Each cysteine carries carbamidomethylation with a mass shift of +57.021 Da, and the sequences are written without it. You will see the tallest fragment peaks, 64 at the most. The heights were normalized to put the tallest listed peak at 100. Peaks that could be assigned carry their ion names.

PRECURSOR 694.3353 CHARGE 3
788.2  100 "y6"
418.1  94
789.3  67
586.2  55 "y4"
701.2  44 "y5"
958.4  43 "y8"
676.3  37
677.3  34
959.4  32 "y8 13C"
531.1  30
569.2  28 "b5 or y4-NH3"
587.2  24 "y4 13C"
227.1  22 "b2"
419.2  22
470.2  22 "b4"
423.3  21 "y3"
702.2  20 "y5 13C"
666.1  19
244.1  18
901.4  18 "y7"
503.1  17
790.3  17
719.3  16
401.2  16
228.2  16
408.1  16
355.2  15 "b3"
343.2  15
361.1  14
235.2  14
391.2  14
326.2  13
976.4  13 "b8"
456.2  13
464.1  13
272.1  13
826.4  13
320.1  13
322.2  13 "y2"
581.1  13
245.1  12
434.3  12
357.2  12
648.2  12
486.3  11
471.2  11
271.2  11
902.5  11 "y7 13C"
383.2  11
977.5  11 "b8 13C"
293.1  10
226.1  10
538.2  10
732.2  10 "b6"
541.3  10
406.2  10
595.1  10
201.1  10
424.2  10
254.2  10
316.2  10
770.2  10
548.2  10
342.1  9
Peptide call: LIQDVYEDFGLSDYTFR
Confidence: 0.99
Modifications: none
Mass error: +2.5 ppm
Matched intensity: 39%
Precursor neutral mass: 2079.984 Da
Residues the ladder does not order: V5-Y6, E7-D8, F16-R17

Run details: Organism of origin: Bacillus subtilis subsp. subtilis NCIB 3610 = ATCC 6051 = DSM 10. Conditions of this sample: strain: NCIB 3610; material: pellicle biofilm cells; time: 32 h. Proteins were proteolysed with trypsin. Fragmentation = HCD. Fragment masses are of low resolution, good to about 0.5 m/z.